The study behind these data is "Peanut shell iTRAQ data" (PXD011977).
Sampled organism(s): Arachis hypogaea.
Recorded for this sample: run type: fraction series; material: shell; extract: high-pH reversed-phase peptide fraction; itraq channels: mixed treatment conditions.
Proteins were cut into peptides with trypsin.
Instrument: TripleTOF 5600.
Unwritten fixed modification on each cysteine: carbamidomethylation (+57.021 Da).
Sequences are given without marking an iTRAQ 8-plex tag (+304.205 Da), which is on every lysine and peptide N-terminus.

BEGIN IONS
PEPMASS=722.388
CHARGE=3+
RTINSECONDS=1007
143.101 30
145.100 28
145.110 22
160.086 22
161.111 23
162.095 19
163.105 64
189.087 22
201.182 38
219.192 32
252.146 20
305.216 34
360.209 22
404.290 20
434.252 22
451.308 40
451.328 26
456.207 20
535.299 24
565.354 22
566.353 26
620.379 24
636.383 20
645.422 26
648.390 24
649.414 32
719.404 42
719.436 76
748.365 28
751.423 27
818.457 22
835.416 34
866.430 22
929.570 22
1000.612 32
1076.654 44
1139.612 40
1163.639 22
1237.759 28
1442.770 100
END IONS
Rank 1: ETLAPLAATQDNANK
Reliability: 0.99
Mods: only the fixed ones
Molecular formula: C79[13C]14H157N25[15N]2O31
Calculated monoisotopic mass: 2164.1949 Da
Bond coverage: 8 of 14
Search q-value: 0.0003
From protein: glucan endo-1,3-beta-D-glucosidase (Ahy_B06g080309, A0A444YHM1)
Species: Arachis hypogaea
Matched peaks: {"y1+": 451.328, "y2+": 565.354, "b1+": 434.252, "b2+": 535.299, "b3+": 648.390, "b4+": 719.436, "b6+": 929.570, "b7+": 1000.612, "tag ion": 305.216}